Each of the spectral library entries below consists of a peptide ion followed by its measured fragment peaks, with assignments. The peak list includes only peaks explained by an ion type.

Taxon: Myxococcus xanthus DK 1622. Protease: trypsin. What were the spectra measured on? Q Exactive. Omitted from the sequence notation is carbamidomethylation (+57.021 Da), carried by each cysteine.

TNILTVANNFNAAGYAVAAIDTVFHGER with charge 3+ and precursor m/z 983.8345
216.098   100.0 = b2
329.182   62.2 = b3
361.184   16.3 = y3
498.240   14.2 = y4
645.310   20.5 = y5
845.426   24.2 = y7
960.455   30.3 = y8
1073.540   28.0 = y9
1144.578   29.9 = y10
1215.611   63.0 = y11
1314.677   30.1 = y12
1385.718   36.9 = y13
1548.787   15.6 = y14
1605.804   39.4 = y15
1676.836   25.9 = y16
Estimated probability: 0.99

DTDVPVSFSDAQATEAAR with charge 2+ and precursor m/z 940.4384
169.134   27.1 = int. VP-CO
175.119   10.0 = y1
187.108   10.5 = int. VS
197.129   16.5 = int. VP
199.071   19.7 = b2-H2O
217.082   9.7 = b2
266.151   2.1 = int. PVS-H2O
284.160   12.7 = int. PVS
314.098   40.2 = b3-H2O
317.192   5.0 = y3
332.109   60.1 = b3
403.184   11.3 = a4
431.179   6.9 = b4
446.236   2.7 = y4
528.232   3.1 = b5
547.285   5.1 = y5
618.321   6.3 = y6
633.284   2.5 = int. PVSFSD
725.351   16.9 = y14(2+)
729.346   1.9 = y7-NH3
746.380   6.1 = y7
817.420   17.1 = y8
932.445   6.5 = y9
1019.478   30.4 = y10
1166.543   16.0 = y11
1253.577   45.0 = y12
1352.639   5.9 = y13
1449.698   100.0 = y14
Estimated probability: 0.99